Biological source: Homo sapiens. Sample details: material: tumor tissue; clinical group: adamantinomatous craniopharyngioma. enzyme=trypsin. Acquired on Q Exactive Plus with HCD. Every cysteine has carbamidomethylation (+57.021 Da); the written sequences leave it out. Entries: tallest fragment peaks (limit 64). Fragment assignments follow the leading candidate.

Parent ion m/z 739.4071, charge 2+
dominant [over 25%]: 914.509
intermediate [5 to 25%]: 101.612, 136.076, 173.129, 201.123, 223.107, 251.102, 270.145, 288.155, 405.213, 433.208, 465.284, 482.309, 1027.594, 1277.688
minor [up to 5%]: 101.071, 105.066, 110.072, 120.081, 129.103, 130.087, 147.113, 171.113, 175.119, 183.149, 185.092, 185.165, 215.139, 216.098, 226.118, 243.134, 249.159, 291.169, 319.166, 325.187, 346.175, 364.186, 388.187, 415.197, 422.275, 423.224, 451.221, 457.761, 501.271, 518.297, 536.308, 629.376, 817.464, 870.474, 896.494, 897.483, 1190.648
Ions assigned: y8 at 914.509; b4-H2O at 433.208; b3-H2O at 270.145; immonium Y at 136.076; b2 at 201.123; a2 at 173.129; b3 at 288.155; y4 at 482.309; int. SY at 251.102; y9 at 1027.594; int. SY-CO at 223.107; y4-NH3 at 465.284; y11 at 1277.688; a4 at 423.224; b4 at 451.221; y8++ at 457.761; immonium F at 120.081; y1 at 175.119; y7 at 817.464; y5 at 629.376; int. LSY at 364.186; y10 at 1190.648; int. TFP at 346.175; y8-H2O at 896.494; y8-NH3 at 897.483; int. PS at 185.092
Likeliest peptide: SLSYIPSTFPPLR (confident, 99%)
Chemical formula: C70H108N16O19
Calculated monoisotopic mass: 1476.7977 Da
Precursor mass error: +1.3 ppm
Intensity explained: 83%
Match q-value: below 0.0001
Protein: Keratin-associated protein 24-1 (KRTAP24-1, Q3LI83)
Species: Homo sapiens
Order taken from the database: S1-L2, S7-T8, P10-L12